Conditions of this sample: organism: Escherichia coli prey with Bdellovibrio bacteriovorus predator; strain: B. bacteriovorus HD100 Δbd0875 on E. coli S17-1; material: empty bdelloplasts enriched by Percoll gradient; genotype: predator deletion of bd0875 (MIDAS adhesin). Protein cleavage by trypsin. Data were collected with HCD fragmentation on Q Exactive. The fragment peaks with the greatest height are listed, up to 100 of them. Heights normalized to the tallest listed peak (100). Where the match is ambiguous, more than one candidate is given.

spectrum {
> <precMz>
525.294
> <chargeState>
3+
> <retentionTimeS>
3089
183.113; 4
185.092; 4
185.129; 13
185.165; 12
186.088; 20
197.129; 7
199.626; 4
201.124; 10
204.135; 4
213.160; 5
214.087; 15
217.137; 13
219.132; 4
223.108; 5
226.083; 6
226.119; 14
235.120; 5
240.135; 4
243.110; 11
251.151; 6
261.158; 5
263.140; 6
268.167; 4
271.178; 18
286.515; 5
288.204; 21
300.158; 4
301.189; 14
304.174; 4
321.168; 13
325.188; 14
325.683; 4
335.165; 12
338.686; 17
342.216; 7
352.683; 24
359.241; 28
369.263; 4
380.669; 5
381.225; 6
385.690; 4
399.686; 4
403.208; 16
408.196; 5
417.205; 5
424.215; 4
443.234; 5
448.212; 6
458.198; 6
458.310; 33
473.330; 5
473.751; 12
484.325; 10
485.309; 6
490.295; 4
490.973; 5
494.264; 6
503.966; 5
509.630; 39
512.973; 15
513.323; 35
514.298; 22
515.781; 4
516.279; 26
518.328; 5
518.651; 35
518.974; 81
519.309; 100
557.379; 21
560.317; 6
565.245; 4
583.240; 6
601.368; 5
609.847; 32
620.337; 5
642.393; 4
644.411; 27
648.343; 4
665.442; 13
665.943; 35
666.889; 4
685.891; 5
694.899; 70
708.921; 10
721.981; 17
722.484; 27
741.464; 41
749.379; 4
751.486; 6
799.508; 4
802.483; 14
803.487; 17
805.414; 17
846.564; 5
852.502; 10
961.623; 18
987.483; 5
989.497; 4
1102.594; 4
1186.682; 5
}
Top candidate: GQGIVLNEPSVVAIR and a sodium ion in place of a proton (+21.982 Da), position not fixed by the fragments
Certainty: probable
Alternative assignments: none close
Interpreted peaks: 186.088 -> b2+, 226.083 -> b3-NH3+, 243.110 -> b3+, 271.178 -> y2-NH3+, 288.204 -> y2+, 342.216 -> y3-NH3+, 359.241 -> y3+, 458.310 -> y4+, 557.379 -> y5+, 560.317 -> y10++, 609.847 -> y11++, 644.411 -> y6+, 685.891 -> y13-H2O++, 694.899 -> y13++, 741.464 -> y7+, 989.497 -> y9-NH3+, 1102.594 -> y10-NH3+